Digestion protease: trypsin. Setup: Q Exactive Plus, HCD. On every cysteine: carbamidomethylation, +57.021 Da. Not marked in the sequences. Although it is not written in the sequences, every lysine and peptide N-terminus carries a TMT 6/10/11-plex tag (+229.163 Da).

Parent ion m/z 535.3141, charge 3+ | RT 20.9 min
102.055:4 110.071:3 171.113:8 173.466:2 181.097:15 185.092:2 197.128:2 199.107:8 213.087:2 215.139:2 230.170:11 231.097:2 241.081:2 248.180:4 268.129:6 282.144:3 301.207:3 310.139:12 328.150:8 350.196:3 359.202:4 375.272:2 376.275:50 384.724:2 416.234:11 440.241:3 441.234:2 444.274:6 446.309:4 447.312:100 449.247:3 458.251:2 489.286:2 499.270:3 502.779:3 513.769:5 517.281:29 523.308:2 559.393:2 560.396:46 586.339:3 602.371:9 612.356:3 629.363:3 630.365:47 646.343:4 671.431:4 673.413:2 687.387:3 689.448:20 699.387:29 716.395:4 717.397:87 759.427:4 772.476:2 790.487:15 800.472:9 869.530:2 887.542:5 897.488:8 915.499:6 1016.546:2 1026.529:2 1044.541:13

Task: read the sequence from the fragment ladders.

For precursor m/z 535.3141 and charge 3+: neutral mass 1602.920 Da.

From a start of water plus a proton (19.018), the y ions read from the C-terminal end:
y1 376.275: +357.257 = K(+229.16)
y2 447.312: +71.037 = A
y3 560.396: +113.084 = L/I
y5 790.487: +230.091 = a mass that would fit E + T, or M + V
y6 887.542: +97.055 = P
Between the last y ion and the whole peptide (MH+): 716.39 = residues left unassigned

The b-ion series, read from the N-terminus, with a start of 1.007 (one proton):
b1 301.207: +300.200 = A with the terminal +229.16
b2 416.234: +115.027 = D
b3 517.281: +101.047 = T
b4 630.365: +113.084 = L/I
b5 717.397: +87.032 = S
b7 915.499: +198.102 = a mass that would fit P + T
b8 1044.541: +129.042 = E
Last b ion to whole peptide (MH+, less water): 541.38 = residues left unassigned

Between the cleavages of b 915.499 and y 790.487, by the precursor mass: 101.05 = T

The peptide that matches is ADTLSPTELAK, with a calculated mass of 1602.923 Da. Caveat: nothing in these steps tells L from I.

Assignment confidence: 99%
Ion assignments: 102.055 imm(E) | 171.113 int(PT-CO) | 181.097 int(PT-H2O) | 185.092 int(SP) | 197.128 int(TL-H2O) | 199.107 int(PT) | 213.087 int(TE-H2O) | 215.139 int(TL) | 230.170 cleaved tag | 231.097 int(TE) | 301.207 b1 | 310.139 int(PTE-H2O) | 328.150 int(PTE) | 376.275 y1 | 416.234 b2 | 441.234 int(PTEL) | 444.274 y6++ | 447.312 y2 | 489.286 a3 | 499.270 b3-H2O | 517.281 b3 | 560.396 y3 | 586.339 y9-NH3++ | 602.371 a4 | 612.356 b4-H2O | 630.365 b4 | 671.431 y4-H2O | 699.387 b5-H2O | 717.397 b5 | 772.476 y5-H2O | 790.487 y5 | 869.530 y6-H2O | 887.542 y6 | 897.488 b7-H2O | 915.499 b7 | 1016.546 a8 | 1026.529 b8-H2O | 1044.541 b8